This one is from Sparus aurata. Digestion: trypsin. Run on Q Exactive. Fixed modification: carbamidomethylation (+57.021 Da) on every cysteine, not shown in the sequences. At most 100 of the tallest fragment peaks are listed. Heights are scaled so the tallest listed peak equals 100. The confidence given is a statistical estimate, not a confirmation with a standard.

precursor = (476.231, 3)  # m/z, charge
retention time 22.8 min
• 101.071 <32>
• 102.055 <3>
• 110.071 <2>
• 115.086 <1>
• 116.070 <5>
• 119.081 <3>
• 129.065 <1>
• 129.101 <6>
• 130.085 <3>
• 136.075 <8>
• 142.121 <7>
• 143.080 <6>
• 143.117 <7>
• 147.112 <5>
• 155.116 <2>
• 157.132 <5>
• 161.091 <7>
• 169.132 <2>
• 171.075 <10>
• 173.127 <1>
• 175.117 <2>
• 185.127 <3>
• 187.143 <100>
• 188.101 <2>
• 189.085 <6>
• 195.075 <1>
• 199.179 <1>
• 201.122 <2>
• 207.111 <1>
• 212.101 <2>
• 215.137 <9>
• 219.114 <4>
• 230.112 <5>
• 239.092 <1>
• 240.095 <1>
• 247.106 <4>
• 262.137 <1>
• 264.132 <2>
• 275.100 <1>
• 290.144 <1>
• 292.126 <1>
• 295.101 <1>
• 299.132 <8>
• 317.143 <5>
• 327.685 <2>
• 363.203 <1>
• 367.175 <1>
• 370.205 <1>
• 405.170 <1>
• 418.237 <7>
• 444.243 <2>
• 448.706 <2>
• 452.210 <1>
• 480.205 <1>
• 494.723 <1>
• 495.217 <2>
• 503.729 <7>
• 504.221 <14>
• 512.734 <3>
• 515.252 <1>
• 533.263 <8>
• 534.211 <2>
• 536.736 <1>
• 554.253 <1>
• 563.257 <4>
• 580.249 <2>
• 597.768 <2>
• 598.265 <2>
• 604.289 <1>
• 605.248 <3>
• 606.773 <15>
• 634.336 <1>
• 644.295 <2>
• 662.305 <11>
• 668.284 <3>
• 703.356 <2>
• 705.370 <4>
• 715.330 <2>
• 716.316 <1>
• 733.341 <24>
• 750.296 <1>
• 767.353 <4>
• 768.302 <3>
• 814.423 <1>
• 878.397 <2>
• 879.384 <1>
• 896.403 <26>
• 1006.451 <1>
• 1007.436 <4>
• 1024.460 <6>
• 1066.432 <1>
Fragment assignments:
| m/z | ion |
|---|---|
| 147.11 | y1 +K |
| 262.14 | y2 +D |
| 418.24 | y3 +R |
| 533.26 | y4 +D |
| 662.31 | y5 +E |
| 733.34 | y6 +A |
| 367.18 | y6²⁺ |
| 896.40 | y7 +Y |
| 448.71 | y7²⁺ |
| 1024.46 | y8 +Q |
| 512.73 | y8²⁺ |
| 563.26 | y9²⁺ +T |
| 606.77 | y10²⁺ +S |
| 215.14 | b2 +TI |
| 129.10 | y1-H2O |
| 130.09 | y1-NH3 |
| 515.25 | y4-H2O |
| 644.30 | y5-H2O |
| 715.33 | y6-H2O |
| 716.32 | y6-NH3 |
| 878.40 | y7-H2O |
| 879.38 | y7-NH3 |
| 1006.45 | y8-H2O |
| 1007.44 | y8-NH3 |
| 503.73 | y8-H2O²⁺ |
| 504.22 | y8-NH3²⁺ |
| 554.25 | y9-H2O²⁺ |
| 597.77 | y10-H2O²⁺ |
| 598.27 | y10-NH3²⁺ |
| 187.14 | a2 |
| 161.09 | int(ST-CO) |
| 171.08 | int(ST-H2O) |
| 173.13 | int(IS-CO) |
| 189.09 | int(ST) |
| 201.12 | int(IS) |
| 212.10 | int(TQ-H2O) |
| 230.11 | int(TQ) |
| 264.13 | int(QY-CO) |
| 292.13 | int(QY) |
| 299.13 | int(STQ-H2O) |
| 317.14 | int(STQ) |
| 480.21 | int(STQY) |
| 101.07 | Q immonium |
| 102.06 | E immonium |
| 136.08 | Y immonium |
Possible peptides:
1. TISTQYAEDRDK - confident
Formula: C59H95N17O24
Calculated mass: 1425.6736 Da
Share of listed intensity explained: 77%
From protein: Myosin-9 (MYH9, A0A671YDP7)
Protein positions: 1481-1492
Organism: Sparus aurata
Precursor neutral mass: 1425.671 Da
Order not fixed by the main ion series: T1-I2